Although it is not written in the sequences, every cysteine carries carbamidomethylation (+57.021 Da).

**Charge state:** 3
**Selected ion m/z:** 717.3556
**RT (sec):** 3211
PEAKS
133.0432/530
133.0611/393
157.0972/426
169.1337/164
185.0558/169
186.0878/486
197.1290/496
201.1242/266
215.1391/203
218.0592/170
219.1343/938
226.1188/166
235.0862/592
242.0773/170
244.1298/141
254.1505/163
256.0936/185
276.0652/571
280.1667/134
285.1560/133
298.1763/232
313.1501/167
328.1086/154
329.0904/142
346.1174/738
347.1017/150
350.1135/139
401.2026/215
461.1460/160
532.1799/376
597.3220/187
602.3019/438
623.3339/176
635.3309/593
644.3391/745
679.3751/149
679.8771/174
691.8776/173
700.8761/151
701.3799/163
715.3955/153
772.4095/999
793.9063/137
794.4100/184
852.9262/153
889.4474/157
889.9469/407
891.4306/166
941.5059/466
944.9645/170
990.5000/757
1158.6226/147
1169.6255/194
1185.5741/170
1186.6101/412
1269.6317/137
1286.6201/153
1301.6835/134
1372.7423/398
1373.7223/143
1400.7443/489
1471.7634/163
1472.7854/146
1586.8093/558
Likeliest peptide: VGSSSGK(carb)TSRPVTIADCGQLS, 40%
Observed mass: 2149.045 Da
Annotation: 133.0432 -> C(cam) immonium; 157.0972 -> b2; 201.1242 -> y2-H2O; 219.1343 -> y2; 226.1188 -> b3-H2O; 244.1298 -> b3; 280.1667 -> int. PVT-H2O; 298.1763 -> int. PVT; 313.1501 -> b4-H2O; 346.1174 -> int. CGQ; 347.1017 -> int. ADC; 401.2026 -> int. TIAD; 461.1460 -> int. DCGQ; 597.3220 -> int. PVTIAD; 635.3309 -> b13-H2O++; 644.3391 -> b13++; 691.8776 -> b14-H2O++; 700.8761 -> b14++; 701.3799 -> b14++ 13C; 793.9063 -> b16++; 794.4100 -> b16++ 13C; 944.9645 -> y18-H2O++; 990.5000 -> b10; 1158.6226 -> a12; 1186.6101 -> b12; 1269.6317 -> b13-H2O; 1372.7423 -> a14; 1400.7443 -> b14; 1471.7634 -> b15; 1586.8093 -> b16

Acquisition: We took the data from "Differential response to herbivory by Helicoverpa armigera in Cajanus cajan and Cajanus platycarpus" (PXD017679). The sample analysed here came from Cajanus cajan. Experimental condition: material: leaf. The protein sample was treated with trypsin for digestion. Mass spectrometer used: Q Exactive HF.